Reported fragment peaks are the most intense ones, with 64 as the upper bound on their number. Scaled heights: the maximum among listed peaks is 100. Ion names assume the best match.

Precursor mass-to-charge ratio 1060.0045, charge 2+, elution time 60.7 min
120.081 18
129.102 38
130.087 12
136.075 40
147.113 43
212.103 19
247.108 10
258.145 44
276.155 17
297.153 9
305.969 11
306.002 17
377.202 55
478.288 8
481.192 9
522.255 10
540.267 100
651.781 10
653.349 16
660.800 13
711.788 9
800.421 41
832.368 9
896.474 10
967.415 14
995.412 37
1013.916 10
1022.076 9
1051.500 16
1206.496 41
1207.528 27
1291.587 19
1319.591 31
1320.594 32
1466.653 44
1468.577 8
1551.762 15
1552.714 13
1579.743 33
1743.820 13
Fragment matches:
120.08 → imm(F)
129.10 → y1-H2O
130.09 → y1-NH3
136.08 → imm(Y)
147.11 → y1
212.10 → int(PN)
258.15 → y2-H2O
276.16 → y2
377.20 → y3
522.26 → y4-H2O
540.27 → y4
651.78 → b11-NH3^2+
653.35 → y5
800.42 → y6
896.47 → y7-NH3
967.42 → a8
995.41 → b8
1051.50 → precursor-NH3^2+
1206.50 → b10
1291.59 → a11
1319.59 → b11
1320.59 → b11 iso1
1466.65 → b12
1579.74 → b13
Putative peptide: SREYEENSPNIFIYTEK, 0.99
Precursor mass error: +1.8 ppm
Intensity explained: 80%
From protein: CRISPR-associated Cas3 family helicase (CD630_29780, Q184G8)
Position in protein: 556-572
Observed mass: 2117.994 Da
Residues whose order the peaks leave open: S1-S8, P9-N10

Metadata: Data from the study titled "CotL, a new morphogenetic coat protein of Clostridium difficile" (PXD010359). The sample derives from Clostridioides difficile 630. Digestion of the proteins employed trypsin. Data were collected with HCD fragmentation on Q Exactive HF.